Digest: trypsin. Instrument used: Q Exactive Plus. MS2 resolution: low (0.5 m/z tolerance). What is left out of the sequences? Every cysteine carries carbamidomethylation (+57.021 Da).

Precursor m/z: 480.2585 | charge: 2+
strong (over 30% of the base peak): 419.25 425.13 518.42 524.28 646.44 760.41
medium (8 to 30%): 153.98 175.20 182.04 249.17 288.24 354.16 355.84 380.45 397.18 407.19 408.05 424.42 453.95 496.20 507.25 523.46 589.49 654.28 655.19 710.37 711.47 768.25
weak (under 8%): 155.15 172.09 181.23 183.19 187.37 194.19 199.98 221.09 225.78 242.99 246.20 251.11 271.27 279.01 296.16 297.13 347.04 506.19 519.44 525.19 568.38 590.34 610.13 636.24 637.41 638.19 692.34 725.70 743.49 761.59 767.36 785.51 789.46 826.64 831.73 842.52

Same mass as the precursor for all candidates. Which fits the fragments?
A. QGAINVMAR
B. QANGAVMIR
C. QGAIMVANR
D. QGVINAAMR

QANGAVMIR, option B.

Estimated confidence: 99%
Peak assignments:
y(1) 175.20
y(2) 288.24
y(3) 419.25
y(4) 518.42
y(5) 589.49
y(6) 646.44
y(7) 760.41
b(8) 785.51
y(2)-NH3 271.27
y(7)-NH3 743.49
b(3)-H2O 296.16
b(3)-NH3 297.13
b(4)-NH3 354.16
b(6)-NH3 524.28
b(7)-H2O 654.28
b(8)-H2O 767.36
a(2) 172.09
y(4) iso1 519.44
b(6)-NH3 iso1 525.19
y(5) iso1 590.34
y(7) iso1 761.59